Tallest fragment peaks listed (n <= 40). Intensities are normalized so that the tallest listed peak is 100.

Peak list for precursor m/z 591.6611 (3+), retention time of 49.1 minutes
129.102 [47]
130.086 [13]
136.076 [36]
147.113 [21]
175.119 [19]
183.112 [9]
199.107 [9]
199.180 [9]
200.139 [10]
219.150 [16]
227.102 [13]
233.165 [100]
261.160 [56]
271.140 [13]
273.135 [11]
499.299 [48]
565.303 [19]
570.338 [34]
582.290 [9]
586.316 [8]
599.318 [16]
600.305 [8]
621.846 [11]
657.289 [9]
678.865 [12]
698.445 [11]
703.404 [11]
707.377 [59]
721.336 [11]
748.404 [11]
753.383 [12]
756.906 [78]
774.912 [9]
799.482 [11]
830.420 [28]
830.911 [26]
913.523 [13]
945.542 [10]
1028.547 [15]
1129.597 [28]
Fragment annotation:
y1	175.119
int. KA	200.139
a2	233.165
b2	261.160
int. VGN	271.140
y4	499.299
y10^2	565.303
y5	570.338
y11^2	621.846
y12^2	678.865
y13^2	707.377
y14-NH3^2	748.404
y14^2	756.906
y7	799.482
y8	913.523
y9	1028.547
y10	1129.597
Best match: IFVGNLTDNTKAPQVR
Estimated confidence: secure
Other contenders: none
Mods: none
Formula: C78H129N23O24
Calculated mass: 1771.9581 Da
Error: +1.9 ppm
Neutral mass: 1771.961 Da
Residues whose order the peaks leave open: I1-F2, T10-K11, P13-V15

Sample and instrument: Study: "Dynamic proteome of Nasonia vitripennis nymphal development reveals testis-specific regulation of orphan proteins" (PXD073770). The material is from Nasonia vitripennis. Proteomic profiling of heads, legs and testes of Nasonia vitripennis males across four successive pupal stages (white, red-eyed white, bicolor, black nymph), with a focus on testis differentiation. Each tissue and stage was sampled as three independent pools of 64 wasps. The proteins underwent trypsin digestion. MS/MS acquired on Q Exactive HF.